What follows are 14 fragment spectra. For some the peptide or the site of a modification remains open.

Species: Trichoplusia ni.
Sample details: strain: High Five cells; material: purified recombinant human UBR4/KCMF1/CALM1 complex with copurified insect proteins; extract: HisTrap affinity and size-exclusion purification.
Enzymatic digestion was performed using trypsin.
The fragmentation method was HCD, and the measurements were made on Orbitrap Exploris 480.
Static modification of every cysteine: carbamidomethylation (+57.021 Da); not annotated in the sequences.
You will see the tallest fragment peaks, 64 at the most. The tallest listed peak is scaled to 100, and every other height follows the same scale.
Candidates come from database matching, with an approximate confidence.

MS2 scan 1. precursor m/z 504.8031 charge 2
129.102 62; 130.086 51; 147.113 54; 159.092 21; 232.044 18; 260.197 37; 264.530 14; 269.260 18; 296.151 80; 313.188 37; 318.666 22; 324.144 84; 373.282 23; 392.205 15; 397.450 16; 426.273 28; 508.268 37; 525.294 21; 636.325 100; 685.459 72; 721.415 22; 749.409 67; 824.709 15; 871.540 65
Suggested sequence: HWLAQLIK
Conf.: 0.99
Precursor mass error: +0.0 ppm; Intensity explained: 88%
Peak identities: 147.113: y1, 260.197: y2, 373.282: y3, 685.459: y6, 871.540: y7, 324.144: b2, 508.268: b4, 636.325: b5, 318.666: b5²⁺, 749.409: b6, 129.102: y1-H2O, 130.086: y1-NH3, 296.151: a2, 721.415: a6, 313.188: int LAQ, 426.273: int LAQL, 159.092: imm(W)

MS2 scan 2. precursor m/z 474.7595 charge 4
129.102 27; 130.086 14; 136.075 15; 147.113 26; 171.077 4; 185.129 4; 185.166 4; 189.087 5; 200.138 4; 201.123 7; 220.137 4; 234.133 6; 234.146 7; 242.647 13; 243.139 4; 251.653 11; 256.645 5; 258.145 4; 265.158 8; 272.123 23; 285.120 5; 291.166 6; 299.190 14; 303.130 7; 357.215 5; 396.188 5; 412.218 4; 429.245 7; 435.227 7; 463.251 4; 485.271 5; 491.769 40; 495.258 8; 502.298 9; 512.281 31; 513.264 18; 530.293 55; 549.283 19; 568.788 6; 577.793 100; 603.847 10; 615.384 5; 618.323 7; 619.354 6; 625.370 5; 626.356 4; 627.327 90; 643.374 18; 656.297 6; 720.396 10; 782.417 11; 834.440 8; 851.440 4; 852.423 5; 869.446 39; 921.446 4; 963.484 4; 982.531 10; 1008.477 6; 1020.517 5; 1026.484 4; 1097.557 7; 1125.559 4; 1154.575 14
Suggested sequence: KVSNTIVGDLSYRTAGSK
Conf.: 0.99
Precursor mass error: -1.2 ppm; Intensity explained: 80%
Peak identities: 147.113: y1, 234.146: y2, 291.166: y3, 463.251: y5, 619.354: y6, 782.417: y7, 869.446: y8, 435.227: y8²⁺, 982.531: y9, 491.769: y9²⁺, 1097.557: y10, 549.283: y10²⁺, 1154.575: y11, 577.793: y11²⁺, 627.327: y12²⁺, 429.245: b4, 530.293: b5, 643.374: b6, 512.281: b14³⁺, 129.102: y1-H2O, 130.086: y1-NH3, 851.440: y8-H2O, 852.423: y8-NH3, 568.788: y11-H2O²⁺, 618.323: y12-H2O²⁺, 412.218: b4-NH3, 513.264: b5-NH3, 256.645: b5-H2O²⁺, 625.370: b6-H2O, 626.356: b6-NH3, 502.298: a5, 615.384: a6, 201.123: int LS, 272.123: int VGD, 285.120: int SNT-H2O, 303.130: int SNT, 136.075: imm(Y)

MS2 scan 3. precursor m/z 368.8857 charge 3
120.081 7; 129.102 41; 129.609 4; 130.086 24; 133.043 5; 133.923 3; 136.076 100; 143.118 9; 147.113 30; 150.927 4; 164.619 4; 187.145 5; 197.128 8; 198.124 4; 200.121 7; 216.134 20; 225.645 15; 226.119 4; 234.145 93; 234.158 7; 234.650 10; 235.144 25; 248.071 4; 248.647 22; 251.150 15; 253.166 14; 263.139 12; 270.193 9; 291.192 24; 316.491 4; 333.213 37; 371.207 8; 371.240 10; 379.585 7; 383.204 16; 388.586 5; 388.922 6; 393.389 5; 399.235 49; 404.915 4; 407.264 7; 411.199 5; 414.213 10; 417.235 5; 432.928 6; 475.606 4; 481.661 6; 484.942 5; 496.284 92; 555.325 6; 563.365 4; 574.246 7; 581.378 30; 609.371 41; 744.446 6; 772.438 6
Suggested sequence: IREPLYVSK
Conf.: 0.99
Precursor mass error: +1.2 ppm; Intensity explained: 74%
Peak identities: 147.113: y1, 234.145: y2, 333.213: y3, 270.193: b2, 399.235: b3, 200.121: b3²⁺, 496.284: b4, 248.647: b4²⁺, 609.371: b5, 772.438: b6, 129.102: y1-H2O, 130.086: y1-NH3, 216.134: y2-H2O, 253.166: b2-NH3, 371.240: a3, 581.378: a5, 235.144: int YV-CO, 263.139: int YV, 383.204: int REP, 136.076: imm(Y)

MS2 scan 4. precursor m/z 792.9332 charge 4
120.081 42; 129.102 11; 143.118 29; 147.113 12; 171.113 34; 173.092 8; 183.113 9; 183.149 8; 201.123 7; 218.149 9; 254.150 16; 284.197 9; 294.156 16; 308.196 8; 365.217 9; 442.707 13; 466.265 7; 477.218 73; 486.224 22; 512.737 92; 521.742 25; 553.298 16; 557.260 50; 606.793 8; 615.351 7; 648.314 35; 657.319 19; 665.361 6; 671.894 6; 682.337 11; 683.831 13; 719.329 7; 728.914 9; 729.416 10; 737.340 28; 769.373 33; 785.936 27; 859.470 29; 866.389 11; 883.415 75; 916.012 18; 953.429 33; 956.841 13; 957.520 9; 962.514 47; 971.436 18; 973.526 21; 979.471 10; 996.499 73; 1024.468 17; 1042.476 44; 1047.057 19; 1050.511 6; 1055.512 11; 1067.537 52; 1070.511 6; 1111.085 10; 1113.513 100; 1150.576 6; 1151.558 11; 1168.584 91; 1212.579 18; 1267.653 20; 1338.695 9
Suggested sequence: AVLPPITQQQFDLFNNLNTEDIVRRVK
Conf.: 0.90
Precursor mass error: -1.7 ppm; Intensity explained: 24%
Peak identities: 147.113: y1, 615.351: y10²⁺, 671.894: y11²⁺, 728.914: y12²⁺, 785.936: y13²⁺, 859.470: y14²⁺, 916.012: y15²⁺, 973.526: y16²⁺, 1047.057: y17²⁺, 1111.085: y18²⁺, 962.514: y24³⁺, 171.113: b2, 284.197: b3, 1338.695: b12, 129.102: y1-H2O, 143.118: a2, 308.196: int LPP, 665.361: int PPITQQ, 120.081: imm(F), 729.416: y12²⁺ isotope

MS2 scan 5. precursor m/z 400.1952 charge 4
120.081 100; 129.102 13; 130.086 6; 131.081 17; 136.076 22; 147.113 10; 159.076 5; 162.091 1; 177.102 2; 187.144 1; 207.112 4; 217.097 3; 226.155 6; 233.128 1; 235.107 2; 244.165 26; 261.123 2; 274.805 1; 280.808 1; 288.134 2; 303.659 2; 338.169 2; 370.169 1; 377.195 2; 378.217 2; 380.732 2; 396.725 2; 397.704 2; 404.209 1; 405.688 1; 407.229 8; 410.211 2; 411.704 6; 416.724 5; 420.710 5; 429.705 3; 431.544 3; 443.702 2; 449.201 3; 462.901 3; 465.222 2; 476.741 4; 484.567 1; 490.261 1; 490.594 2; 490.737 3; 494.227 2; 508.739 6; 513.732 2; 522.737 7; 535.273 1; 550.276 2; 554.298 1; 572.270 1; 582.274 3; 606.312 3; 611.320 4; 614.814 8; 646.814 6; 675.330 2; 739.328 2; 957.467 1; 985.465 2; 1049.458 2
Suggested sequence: FSAPRHGSM[Oxidation]GFYPK
Conf.: 0.99
Precursor mass error: +0.6 ppm; Intensity explained: 78%
Peak identities: 147.113: y1, 244.165: y2, 407.229: y3, 554.298: y4, 611.320: y5, 646.814: y11²⁺, 431.544: y11³⁺, 235.107: b2, 377.195: b7²⁺, 420.710: b8²⁺, 280.808: b8³⁺, 494.227: b9²⁺, 522.737: b10²⁺, 129.102: y1-H2O, 130.086: y1-NH3, 226.155: y2-H2O, 614.814: y11-CH4SO²⁺, 217.097: b2-H2O, 288.134: b3-H2O, 411.704: b8-H2O²⁺, 513.732: b10-H2O²⁺, 207.112: a2, 131.081: int SA-CO, 159.076: int SA, 233.128: int YP-CO, 261.123: int YP, 535.273: int PRHGS, 120.081: imm(F), 136.076: imm(Y)

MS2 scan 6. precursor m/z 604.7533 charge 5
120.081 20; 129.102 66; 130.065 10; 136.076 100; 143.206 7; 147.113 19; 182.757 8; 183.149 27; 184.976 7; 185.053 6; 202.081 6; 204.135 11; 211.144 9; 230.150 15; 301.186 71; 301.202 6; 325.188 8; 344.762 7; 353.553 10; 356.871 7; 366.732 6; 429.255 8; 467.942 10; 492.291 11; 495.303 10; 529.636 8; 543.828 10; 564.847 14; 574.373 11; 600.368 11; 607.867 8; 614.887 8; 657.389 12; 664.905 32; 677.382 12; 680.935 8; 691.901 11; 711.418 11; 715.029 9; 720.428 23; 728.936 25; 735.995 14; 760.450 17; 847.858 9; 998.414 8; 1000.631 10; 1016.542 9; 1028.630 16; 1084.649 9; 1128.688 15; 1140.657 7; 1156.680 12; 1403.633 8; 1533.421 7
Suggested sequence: TKPILHIWPLNSYQTVQGIRFILPGK
Conf.: 0.90
Precursor mass error: +4.3 ppm; Intensity explained: 68%
Peak identities: 147.113: y1, 204.135: y2, 301.186: y3, 1000.631: y9, 1128.688: y10, 564.847: y10²⁺, 664.905: y12²⁺, 728.936: y13²⁺, 230.150: b2, 495.303: b8²⁺, 543.828: b9²⁺, 600.368: b10²⁺, 657.389: b11²⁺, 129.102: y1-H2O, 720.428: y13-NH3²⁺, 691.901: b12-H2O²⁺, 183.149: int PI-CO, 202.081: int NS, 211.144: int PI, 325.188: int PLN, 574.373: int PILHI, 760.450: int PILHIW, 120.081: imm(F), 136.076: imm(Y)

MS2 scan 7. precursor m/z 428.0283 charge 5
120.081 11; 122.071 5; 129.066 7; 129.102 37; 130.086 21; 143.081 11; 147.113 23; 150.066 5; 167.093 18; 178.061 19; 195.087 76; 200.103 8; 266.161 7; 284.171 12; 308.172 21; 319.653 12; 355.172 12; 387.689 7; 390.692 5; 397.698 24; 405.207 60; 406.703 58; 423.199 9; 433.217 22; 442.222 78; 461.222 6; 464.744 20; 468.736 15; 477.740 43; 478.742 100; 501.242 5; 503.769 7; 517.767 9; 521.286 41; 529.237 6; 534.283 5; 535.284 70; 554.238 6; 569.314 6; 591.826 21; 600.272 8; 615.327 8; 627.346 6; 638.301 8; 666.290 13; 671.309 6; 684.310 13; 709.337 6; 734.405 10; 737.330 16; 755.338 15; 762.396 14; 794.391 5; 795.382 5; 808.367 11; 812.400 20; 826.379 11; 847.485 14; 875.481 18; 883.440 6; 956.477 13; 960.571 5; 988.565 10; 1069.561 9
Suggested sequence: GHLDMVRFLLAAGADREHK
Conf.: 0.99
Precursor mass error: -0.3 ppm; Intensity explained: 70%
Peak identities: 147.113: y1, 284.171: y2, 569.314: y4, 812.400: y7, 406.703: y7²⁺, 883.440: y8, 442.222: y8²⁺, 477.740: y9²⁺, 534.283: y10²⁺, 195.087: b2, 308.172: b3, 423.199: b4, 554.238: b5, 405.207: b7²⁺, 956.477: b8, 478.742: b8²⁺, 1069.561: b9, 535.284: b9²⁺, 591.826: b10²⁺, 627.346: b11²⁺, 129.102: y1-H2O, 130.086: y1-NH3, 266.161: y2-H2O, 794.391: y7-H2O, 397.698: y7-H2O²⁺, 433.217: y8-H2O²⁺, 468.736: y9-H2O²⁺, 167.093: a2, 129.066: int AG, 143.081: int AA, 200.103: int AAG, 120.081: imm(F)

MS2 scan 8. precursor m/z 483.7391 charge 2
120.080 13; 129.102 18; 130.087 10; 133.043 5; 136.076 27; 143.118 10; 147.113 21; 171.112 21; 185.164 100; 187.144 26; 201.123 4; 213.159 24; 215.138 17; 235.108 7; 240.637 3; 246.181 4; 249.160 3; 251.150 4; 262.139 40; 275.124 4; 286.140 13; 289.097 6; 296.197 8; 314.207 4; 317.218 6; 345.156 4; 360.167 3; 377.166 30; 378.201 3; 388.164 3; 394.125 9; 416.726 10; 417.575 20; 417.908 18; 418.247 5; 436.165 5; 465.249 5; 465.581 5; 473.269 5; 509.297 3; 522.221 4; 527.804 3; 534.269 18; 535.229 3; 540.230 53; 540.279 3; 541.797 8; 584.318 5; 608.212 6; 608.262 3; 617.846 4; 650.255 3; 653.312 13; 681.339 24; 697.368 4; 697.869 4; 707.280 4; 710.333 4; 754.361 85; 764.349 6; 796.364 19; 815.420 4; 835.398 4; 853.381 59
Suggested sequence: LGDFGCAVK
Conf.: 0.99
Precursor mass error: -0.4 ppm; Intensity explained: 30%
Peak identities: 147.113: y1, 246.181: y2, 317.218: y3, 534.269: y5, 681.339: y6, 796.364: y7, 853.381: y8, 171.112: b2, 286.140: b3, 650.255: b6, 129.102: y1-H2O, 130.087: y1-NH3, 143.118: a2, 289.097: int GCA, 388.164: int GCAV, 436.165: int FGCA, 120.080: imm(F), 133.043: imm(C(cam))

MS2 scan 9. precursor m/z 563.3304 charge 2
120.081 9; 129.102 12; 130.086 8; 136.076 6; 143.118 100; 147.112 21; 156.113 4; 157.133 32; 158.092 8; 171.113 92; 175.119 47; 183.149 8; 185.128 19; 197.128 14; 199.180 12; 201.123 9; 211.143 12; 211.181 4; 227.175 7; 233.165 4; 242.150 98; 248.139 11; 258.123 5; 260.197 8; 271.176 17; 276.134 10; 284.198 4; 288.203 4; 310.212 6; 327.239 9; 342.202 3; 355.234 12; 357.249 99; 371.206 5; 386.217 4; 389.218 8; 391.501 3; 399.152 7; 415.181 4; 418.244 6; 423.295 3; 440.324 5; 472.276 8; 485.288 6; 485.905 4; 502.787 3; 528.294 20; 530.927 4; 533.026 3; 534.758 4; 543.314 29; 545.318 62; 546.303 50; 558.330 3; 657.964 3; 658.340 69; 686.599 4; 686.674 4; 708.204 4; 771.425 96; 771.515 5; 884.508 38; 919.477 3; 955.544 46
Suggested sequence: GLALLDADPLK
Conf.: 0.99
Precursor mass error: +1.9 ppm; Intensity explained: 70%
Peak identities: 147.112: y1, 260.197: y2, 357.249: y3, 472.276: y4, 543.314: y5, 658.340: y6, 771.425: y7, 386.217: y7²⁺, 884.508: y8, 955.544: y9, 171.113: b2, 242.150: b3, 355.234: b4, 129.102: y1-H2O, 130.086: y1-NH3, 143.118: a2, 327.239: a4, 157.133: int LA-CO, 183.149: int PL-CO, 185.128: int LA, 199.180: int LL-CO, 211.143: int PL, 227.175: int LL, 342.202: int LLD, 399.152: int DADP, 415.181: int LDAD

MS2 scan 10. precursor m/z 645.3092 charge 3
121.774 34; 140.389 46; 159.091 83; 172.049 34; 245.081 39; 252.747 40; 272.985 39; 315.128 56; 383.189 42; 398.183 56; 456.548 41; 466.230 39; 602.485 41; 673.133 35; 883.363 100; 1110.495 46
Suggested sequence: AAGDLIPWNICEQFGDK
Conf.: 0.90
Precursor mass error: +0.9 ppm; Intensity explained: 49%
Peak identities: 466.230: y4, 883.363: y7, 1110.495: y9, 315.128: b4, 398.183: int PWN, 159.091: imm(W)

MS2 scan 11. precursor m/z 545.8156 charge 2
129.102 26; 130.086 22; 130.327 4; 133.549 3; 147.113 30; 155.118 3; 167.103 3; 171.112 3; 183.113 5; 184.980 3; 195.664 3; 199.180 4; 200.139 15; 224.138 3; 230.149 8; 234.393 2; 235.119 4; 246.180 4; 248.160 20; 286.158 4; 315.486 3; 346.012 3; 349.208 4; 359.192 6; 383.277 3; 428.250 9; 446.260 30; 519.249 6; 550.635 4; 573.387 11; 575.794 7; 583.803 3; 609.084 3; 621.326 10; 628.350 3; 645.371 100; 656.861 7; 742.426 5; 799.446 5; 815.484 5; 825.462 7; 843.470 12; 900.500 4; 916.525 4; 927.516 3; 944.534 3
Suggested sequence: LLRFDPTTK
Conf.: 0.99
Precursor mass error: -1.5 ppm; Intensity explained: 66%
Peak identities: 147.113: y1, 248.160: y2, 349.208: y3, 446.260: y4, 383.277: b3, 645.371: b5, 742.426: b6, 843.470: b7, 129.102: y1-H2O, 130.086: y1-NH3, 230.149: y2-H2O, 428.250: y4-H2O, 628.350: b5-NH3, 825.462: b7-H2O, 199.180: a2

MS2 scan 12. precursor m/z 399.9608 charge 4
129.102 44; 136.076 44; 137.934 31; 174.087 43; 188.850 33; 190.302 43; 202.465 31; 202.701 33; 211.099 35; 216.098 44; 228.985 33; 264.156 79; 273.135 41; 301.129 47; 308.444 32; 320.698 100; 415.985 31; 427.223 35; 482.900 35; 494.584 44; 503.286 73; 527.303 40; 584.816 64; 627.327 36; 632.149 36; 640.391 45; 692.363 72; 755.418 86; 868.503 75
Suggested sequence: VNSQYHLDIHRSK
Conf.: 0.99
Precursor mass error: -1.7 ppm; Intensity explained: 62%
Peak identities: 527.303: y4, 264.156: y4²⁺, 640.391: y5, 320.698: y5²⁺, 755.418: y6, 868.503: y7, 503.286: y8²⁺, 584.816: y9²⁺, 692.363: y11²⁺, 129.102: y1-H2O, 216.098: int SQ, 273.135: int YH-CO, 301.129: int YH, 136.076: imm(Y)

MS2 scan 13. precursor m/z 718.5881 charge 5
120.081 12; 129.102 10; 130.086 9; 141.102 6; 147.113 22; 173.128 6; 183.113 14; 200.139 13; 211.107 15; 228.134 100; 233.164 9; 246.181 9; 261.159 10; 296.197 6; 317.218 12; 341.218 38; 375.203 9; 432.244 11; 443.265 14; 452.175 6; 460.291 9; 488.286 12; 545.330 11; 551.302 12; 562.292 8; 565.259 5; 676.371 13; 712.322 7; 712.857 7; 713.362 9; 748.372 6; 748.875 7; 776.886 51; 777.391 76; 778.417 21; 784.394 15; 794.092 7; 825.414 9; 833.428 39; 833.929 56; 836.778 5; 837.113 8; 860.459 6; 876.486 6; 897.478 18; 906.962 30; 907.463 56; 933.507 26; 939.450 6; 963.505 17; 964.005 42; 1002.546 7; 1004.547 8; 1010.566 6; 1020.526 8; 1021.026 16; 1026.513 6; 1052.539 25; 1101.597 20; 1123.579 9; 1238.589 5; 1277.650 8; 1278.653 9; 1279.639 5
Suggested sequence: ALERENALLAQTIAELRAGGAAVHMGSDELIQLK
Conf.: 0.60
Close rivals: something unlisted, probability 0.40
Peak identities: 147.113: y1, 1002.546: y9, 794.092: y23³⁺, 836.778: y24³⁺, 860.459: y25³⁺, 713.362: b6, 784.394: b7, 897.478: b8, 1010.566: b9, 129.102: y1-H2O, 130.086: y1-NH3, 1101.597: b22-H2O²⁺, 837.113: y24³⁺ isotope

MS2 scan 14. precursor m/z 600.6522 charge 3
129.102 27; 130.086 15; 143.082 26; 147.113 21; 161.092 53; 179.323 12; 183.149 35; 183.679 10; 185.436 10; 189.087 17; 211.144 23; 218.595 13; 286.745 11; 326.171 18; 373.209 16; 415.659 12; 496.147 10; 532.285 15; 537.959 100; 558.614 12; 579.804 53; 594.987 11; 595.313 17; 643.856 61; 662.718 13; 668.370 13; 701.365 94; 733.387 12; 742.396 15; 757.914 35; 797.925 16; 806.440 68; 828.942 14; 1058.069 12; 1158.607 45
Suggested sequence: STPIDKPNQQRISGMK
Conf.: 0.90
Precursor mass error: -0.7 ppm; Intensity explained: 75%
Peak identities: 147.113: y1, 1158.607: y10, 579.804: y10²⁺, 643.856: y11²⁺, 701.365: y12²⁺, 757.914: y13²⁺, 806.440: y14²⁺, 537.959: y14³⁺, 189.087: b2, 733.387: b13²⁺, 129.102: y1-H2O, 130.086: y1-NH3, 797.925: y14-NH3²⁺, 161.092: a2, 594.987: prec-NH3³⁺, 183.149: int PI-CO, 211.144: int PI, 326.171: int PID